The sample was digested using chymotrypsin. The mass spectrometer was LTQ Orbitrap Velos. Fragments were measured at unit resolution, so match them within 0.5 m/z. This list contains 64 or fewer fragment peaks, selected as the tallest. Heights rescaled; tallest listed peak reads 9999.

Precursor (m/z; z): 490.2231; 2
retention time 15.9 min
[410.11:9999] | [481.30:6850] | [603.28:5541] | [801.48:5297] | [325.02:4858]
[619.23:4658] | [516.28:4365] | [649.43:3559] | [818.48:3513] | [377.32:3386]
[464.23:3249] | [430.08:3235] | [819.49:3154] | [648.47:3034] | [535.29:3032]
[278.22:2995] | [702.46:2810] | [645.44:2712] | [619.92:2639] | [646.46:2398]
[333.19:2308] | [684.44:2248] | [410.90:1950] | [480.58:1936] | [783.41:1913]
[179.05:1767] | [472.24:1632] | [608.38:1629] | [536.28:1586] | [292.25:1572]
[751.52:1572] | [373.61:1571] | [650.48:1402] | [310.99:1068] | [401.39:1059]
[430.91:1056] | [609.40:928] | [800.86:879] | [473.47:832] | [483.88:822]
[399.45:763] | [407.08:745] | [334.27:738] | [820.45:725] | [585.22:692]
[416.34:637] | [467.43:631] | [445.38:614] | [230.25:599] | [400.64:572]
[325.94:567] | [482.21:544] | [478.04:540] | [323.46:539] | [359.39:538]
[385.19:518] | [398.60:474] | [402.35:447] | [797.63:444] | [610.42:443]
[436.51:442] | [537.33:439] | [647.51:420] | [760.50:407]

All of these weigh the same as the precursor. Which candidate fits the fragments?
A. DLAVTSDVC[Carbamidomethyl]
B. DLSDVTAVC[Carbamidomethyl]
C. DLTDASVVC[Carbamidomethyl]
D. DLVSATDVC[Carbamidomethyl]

Pick C, DLTDASVVC[Carbamidomethyl].

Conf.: 0.99
What each peak is: y1+ at 179.05; y2+ at 278.22; y3+ at 377.32; b4+ at 445.38; y4+ at 464.23; precursor-H2O++ at 481.30; b5+ at 516.28; y5+ at 535.29; b6-H2O+ at 585.22; b6+ at 603.28; b7-H2O+ at 684.44; b7+ at 702.46; y7+ at 751.52; b8-H2O+ at 783.41; b8+ at 801.48